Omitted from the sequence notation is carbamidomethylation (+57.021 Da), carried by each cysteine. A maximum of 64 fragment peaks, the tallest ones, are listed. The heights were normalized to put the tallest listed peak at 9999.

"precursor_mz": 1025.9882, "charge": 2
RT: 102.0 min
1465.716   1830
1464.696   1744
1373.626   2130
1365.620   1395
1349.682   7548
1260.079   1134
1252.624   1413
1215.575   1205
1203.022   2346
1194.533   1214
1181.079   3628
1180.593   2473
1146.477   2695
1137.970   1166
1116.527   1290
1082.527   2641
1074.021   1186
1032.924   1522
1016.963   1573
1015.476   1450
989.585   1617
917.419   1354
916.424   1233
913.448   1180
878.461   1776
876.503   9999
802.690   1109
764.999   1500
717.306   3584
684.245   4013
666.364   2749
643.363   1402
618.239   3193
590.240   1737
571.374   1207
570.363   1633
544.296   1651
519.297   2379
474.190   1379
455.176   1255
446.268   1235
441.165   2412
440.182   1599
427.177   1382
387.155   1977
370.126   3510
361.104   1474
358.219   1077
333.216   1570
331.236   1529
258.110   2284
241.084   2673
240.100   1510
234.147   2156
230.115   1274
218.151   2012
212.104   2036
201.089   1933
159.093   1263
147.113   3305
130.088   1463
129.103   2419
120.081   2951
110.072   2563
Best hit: unidentified

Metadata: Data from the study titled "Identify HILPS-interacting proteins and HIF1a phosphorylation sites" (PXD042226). Species sampled: Homo sapiens. Sample details: material: RNA pull-down eluate; treatment: bait: biotinylated sense HILPS RNA. Proteins were subjected to digestion with trypsin. Instrument used: Q Exactive. Fragmentation used: HCD.